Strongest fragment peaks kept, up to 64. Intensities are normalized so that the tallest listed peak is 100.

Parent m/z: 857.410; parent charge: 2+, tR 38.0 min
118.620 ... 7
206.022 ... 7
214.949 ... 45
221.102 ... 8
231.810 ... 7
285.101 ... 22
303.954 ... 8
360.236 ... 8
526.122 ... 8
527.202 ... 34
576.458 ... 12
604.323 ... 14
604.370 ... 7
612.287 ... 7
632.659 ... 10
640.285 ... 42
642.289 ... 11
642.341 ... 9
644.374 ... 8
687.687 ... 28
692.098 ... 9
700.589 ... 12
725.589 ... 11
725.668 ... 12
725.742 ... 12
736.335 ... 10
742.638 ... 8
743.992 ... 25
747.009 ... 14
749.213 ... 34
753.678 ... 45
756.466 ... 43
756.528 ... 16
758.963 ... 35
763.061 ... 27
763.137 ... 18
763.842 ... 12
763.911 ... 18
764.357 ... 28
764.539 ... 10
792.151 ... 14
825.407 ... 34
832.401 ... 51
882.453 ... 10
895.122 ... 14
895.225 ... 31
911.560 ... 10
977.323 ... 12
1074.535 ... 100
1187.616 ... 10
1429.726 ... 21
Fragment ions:
m/z 360.236: y3 +GKR
m/z 736.335: y6 +TC(+57.02)D
m/z 1074.535: y9 +PQI
m/z 1187.616: y10 +I
m/z 1429.726: y12 +NQ
m/z 285.101: b2 +M(+15.99)H
m/z 527.202: b4 +NQ
m/z 640.285: b5 +I
m/z 832.401: y7-17
m/z 221.102: b2-64
m/z 612.287: a5
m/z 825.407: precursor-64(2+)
Suggested sequence: M(+15.99)HNQIPQITC(+57.02)DGKR
Chance of being right: 0.90
PTMs: oxidation on M1 and carbamidomethylation on C10
Molecular formula: C69H116N24O23S2
Calculated mass: 1712.8087 Da
Explained intensity: 34%
Bond coverage: 5 of 13
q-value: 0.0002
From protein: ATP-dependent RNA helicase DDX1 (Ddx1, Q91VR5)
Species: Mus musculus
Observed mass: 1712.805 Da

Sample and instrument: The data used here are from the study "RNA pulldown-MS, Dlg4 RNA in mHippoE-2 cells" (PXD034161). The sample analysed here came from Mus musculus. Experimental condition: strain: mHippoE-2; material: hippocampal cell line lysate; extract: RNA pulldown, streptavidin-agarose, biotin elution. Protein digestion was performed with trypsin. The spectra were recorded on Q Exactive HF.